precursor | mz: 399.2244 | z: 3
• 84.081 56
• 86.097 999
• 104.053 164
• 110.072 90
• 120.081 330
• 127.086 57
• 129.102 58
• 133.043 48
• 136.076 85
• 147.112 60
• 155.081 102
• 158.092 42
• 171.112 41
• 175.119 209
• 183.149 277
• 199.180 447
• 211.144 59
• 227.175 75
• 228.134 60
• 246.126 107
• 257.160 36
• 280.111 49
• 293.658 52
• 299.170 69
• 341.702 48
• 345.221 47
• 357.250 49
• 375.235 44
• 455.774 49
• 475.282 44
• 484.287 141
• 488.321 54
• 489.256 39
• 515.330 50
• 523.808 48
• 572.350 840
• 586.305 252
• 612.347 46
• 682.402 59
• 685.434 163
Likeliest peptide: KQINNIFYR
How sure: fairly high, 85%
Alternative assignments: none in contention
Calculated mass: 1194.6509 Da | Matched intensity: 34% | Neutral mass: 1194.651 Da | Order taken from the database: K1-Q2, I3-N4, N5-Y8
Peak annotations:
ion	m/z
L/I immonium	86.097
b2-H2O^2	120.081
y1	175.119
b4	484.287
Y immonium	136.076
K-NH3 immonium	84.081
y1-NH3	158.092
b2	257.160

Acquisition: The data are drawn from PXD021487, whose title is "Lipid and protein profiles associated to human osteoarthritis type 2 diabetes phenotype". The sample was taken from Homo sapiens. Enzyme used for proteolysis: trypsin. The measurements used Q Exactive as the mass spectrometer and HCD for fragmentation.